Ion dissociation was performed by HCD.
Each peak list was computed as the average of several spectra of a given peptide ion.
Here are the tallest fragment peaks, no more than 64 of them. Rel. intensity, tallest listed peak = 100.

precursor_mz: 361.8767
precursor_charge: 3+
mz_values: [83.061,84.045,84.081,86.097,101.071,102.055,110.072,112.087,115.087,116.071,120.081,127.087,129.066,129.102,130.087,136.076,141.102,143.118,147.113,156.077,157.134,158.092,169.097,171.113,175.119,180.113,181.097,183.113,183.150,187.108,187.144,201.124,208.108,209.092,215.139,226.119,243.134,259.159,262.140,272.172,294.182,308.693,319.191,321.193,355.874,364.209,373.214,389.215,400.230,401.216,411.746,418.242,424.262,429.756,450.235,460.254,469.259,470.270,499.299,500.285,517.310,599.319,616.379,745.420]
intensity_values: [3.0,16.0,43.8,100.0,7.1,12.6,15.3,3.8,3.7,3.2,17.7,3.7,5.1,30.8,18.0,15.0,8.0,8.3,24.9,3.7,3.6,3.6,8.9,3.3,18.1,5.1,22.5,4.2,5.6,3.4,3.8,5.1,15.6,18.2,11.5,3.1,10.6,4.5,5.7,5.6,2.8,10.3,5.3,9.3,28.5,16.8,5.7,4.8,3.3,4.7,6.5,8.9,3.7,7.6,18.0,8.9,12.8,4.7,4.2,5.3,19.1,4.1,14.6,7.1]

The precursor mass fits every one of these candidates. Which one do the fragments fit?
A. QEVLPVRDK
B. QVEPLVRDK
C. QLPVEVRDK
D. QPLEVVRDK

D; QPLEVVRDK.

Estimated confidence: 0.99
Peak assignments:
147.113 → y1
262.140 → y2
418.242 → y3
517.310 → y4
259.159 → y4^2
616.379 → y5
308.693 → y5^2
745.420 → y6
373.214 → y6^2
429.756 → y7^2
319.191 → y8^3
226.119 → b2
411.746 → b7^2
469.259 → b8^2
129.102 → y1-H2O
130.087 → y1-NH3
400.230 → y3-H2O
401.216 → y3-NH3
499.299 → y4-H2O
500.285 → y4-NH3
364.209 → y6-H2O^2
208.108 → b2-H2O
209.092 → b2-NH3
321.193 → b3-H2O
450.235 → b4-H2O
460.254 → b8-H2O^2
101.071 → a1
355.874 → precursor-H2O^3
215.139 → internal-LE-CO
243.134 → internal-LE
470.270 → internal-VVRD
84.045 → Imm-E-H2O
84.081 → Imm-K-NH3
86.097 → Imm-L/I
102.055 → Imm-E
112.087 → Imm-R-NH3